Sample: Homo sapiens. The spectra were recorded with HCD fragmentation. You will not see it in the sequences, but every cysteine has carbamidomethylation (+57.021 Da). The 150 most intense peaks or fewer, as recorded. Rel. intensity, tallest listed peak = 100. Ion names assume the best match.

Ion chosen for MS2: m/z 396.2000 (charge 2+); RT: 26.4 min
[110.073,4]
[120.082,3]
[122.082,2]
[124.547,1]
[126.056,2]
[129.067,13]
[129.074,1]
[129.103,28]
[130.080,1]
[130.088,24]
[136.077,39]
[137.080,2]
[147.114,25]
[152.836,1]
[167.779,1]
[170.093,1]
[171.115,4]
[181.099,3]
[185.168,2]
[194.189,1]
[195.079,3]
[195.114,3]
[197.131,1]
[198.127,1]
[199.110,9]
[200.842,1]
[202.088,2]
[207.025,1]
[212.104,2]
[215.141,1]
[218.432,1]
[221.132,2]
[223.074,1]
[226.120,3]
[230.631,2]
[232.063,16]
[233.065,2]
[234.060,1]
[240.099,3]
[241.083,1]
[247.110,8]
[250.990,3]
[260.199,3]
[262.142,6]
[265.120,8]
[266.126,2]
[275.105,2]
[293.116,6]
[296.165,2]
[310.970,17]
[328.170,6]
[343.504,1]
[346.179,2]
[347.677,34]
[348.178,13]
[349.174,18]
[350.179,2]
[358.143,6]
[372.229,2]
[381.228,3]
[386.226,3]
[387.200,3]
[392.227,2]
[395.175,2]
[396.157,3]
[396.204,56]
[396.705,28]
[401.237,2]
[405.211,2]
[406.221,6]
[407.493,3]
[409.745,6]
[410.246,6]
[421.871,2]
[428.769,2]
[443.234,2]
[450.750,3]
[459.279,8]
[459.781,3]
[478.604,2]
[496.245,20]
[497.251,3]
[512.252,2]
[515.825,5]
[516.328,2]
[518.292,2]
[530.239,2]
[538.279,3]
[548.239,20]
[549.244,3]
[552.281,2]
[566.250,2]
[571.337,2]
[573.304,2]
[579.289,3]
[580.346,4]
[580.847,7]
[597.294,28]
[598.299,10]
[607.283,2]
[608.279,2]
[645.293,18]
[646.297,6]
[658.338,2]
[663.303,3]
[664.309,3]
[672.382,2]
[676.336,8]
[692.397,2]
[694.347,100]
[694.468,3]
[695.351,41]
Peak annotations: 147.114 is y1, 262.142 is y2, 349.174 is y3, 496.245 is y4, 597.294 is y5, 694.347 is y6, 347.677 is y6^2, 195.114 is b2, 296.165 is b3, 443.234 is b4, 645.293 is b6, 129.103 is y1-H2O, 130.088 is y1-NH3, 676.336 is y6-H2O, 512.252 is b5-H2O, 387.200 is prec-H2O^2, 396.204 is prec^2, 171.115 is internal-PT-CO, 181.099 is internal-PT-H2O, 199.110 is internal-PT, 328.170 is internal-PTF-H2O, 346.179 is internal-PTF, 548.239 is internal-PTFSD, 120.082 is immonium F, 348.178 is y6^2 M+1, 350.179 is y3 M+1, 396.705 is prec^2 M+1, 497.251 is y4 M+1, 549.244 is internal-PTFSD M+1, 598.299 is y5 M+1, 646.297 is b6 M+1, 695.351 is y6 M+1
Proposed sequence: PPTFSDK
Probability correct: 90%
Formula: C36H54N8O12
Theoretical neutral mass: 790.3861 Da
Organism: Homo sapiens